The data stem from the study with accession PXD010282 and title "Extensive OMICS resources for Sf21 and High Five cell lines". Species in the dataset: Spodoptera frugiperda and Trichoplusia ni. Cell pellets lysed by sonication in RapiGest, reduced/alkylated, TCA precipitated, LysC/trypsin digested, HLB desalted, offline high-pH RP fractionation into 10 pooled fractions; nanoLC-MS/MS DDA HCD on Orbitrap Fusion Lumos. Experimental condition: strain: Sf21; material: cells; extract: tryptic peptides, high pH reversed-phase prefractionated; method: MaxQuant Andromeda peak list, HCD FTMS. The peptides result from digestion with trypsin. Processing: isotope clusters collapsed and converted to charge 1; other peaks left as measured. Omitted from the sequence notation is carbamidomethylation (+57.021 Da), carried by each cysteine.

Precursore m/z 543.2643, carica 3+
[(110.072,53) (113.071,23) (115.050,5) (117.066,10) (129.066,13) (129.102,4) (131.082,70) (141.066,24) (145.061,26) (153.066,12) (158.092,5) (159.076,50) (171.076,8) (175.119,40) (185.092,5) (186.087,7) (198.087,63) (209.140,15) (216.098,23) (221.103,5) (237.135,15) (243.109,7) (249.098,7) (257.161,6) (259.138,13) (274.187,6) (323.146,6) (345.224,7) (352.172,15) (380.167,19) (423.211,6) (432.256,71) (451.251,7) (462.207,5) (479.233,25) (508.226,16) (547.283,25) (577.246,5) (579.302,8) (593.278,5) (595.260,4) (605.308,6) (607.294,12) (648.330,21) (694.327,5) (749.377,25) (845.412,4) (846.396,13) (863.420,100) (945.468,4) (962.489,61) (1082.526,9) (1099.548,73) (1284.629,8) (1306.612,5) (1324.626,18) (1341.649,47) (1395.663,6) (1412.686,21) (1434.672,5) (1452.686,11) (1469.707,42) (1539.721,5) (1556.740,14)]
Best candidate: ASGAGGQHVNTTDSAVR
Chance of being right: 0.99
Next best: -
Elemental formula: C64H106N24O26
Explained intensity: 86%
Bonds covered: 15 of 16
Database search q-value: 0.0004
Precursor neutral mass: 1626.771 Da
Residues the ladder does not order: G6-Q7
Matched peaks:
ion	m/z
y1	175.12
y2	274.19
y3	345.22
y4	432.26
y5	547.28
y6	648.33
y7	749.38
y8	863.42
y9	962.49
y10	1099.55
y12	1284.63
y13	1341.65
y14	1412.69
y15	1469.71
y16	1556.74
b2	159.08
b3	216.10
y1-NH3	158.09
y2-NH3	257.16
y8-H2O	845.41
y8-NH3	846.40
y8-H2O²⁺	423.21
y9-NH3	945.47
y10-NH3	1082.53
y11-H2O²⁺	605.31
y13-NH3	1324.63
y14-NH3	1395.66
y15-NH3	1452.69
y16-NH3	1539.72
b2-H2O	141.07
b3-H2O	198.09
a2	131.08
internal-GG	115.05
internal-SG-CO	117.07
internal-GA	129.07
internal-SG	145.06
internal-GQ	186.09
internal-HV-CO	209.14
internal-HV	237.14
internal-GGQ	243.11
internal-GQH	323.15
internal-GGQH	380.17
internal-QHVN	479.23
imm. H	110.07